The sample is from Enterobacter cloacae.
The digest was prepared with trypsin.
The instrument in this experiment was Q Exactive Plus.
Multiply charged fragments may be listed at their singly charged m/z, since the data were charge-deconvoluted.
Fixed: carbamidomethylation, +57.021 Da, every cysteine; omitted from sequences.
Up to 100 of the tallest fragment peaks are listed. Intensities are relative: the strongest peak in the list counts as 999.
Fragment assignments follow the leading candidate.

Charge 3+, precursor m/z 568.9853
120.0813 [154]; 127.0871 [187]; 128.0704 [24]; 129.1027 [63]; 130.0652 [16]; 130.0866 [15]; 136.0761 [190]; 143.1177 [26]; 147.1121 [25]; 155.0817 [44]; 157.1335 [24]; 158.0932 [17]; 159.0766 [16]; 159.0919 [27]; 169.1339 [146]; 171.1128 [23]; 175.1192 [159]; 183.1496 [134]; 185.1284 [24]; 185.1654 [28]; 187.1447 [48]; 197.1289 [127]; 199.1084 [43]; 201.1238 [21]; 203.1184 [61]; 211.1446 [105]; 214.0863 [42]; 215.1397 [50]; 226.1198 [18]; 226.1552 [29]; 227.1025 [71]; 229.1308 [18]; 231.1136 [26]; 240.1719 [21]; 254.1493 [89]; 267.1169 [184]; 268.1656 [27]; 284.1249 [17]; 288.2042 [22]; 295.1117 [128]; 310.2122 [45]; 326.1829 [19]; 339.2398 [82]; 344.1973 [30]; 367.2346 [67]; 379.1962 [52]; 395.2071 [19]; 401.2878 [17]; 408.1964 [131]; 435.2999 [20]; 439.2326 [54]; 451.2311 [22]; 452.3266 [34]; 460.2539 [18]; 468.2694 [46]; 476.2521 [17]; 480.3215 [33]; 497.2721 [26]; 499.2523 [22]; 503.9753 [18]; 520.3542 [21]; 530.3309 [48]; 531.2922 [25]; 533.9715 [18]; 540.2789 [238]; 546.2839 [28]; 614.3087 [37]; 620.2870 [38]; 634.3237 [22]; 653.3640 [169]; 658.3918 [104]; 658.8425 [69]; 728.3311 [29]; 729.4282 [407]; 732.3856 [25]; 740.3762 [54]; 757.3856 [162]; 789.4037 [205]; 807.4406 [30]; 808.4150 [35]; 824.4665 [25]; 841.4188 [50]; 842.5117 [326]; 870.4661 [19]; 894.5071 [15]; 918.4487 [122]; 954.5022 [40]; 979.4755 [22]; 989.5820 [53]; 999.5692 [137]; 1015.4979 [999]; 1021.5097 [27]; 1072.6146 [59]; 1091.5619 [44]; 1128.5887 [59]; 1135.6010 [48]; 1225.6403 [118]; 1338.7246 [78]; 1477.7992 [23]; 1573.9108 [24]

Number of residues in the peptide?
16 residues.

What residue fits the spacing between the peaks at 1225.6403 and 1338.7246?
Observed difference: 113.0843. Matching residue: leucine or isoleucine (L/I). Residue mass: 113.0841.

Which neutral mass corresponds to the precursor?
(m/z − 1.00728) × 3 = 1703.934 Da.

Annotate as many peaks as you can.
175.1192 = y1; 468.2694 = y4; 732.3856 = y6; 789.4037 = y7; 395.2071 = y7++; 918.4487 = y8; 1015.4979 = y9; 1128.5887 = y10; 1225.6403 = y11; 1338.7246 = y12; 531.2922 = y15+++; 171.1128 = b2; 268.1656 = b3; 367.2346 = b4; 480.3215 = b5; 158.0932 = y1-NH3; 499.2523 = y9-H2O++; 143.1177 = a2; 240.1719 = a3; 339.2398 = a4; 452.3266 = a5; 254.1493 = internal-GPV; 284.1249 = internal-PEG; 310.2122 = internal-PVL; 520.3542 = internal-PVLPL; 136.0761 = immonium Y

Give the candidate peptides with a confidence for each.
LGPVLPLPEGYTGHVR
Posterior probability: 99%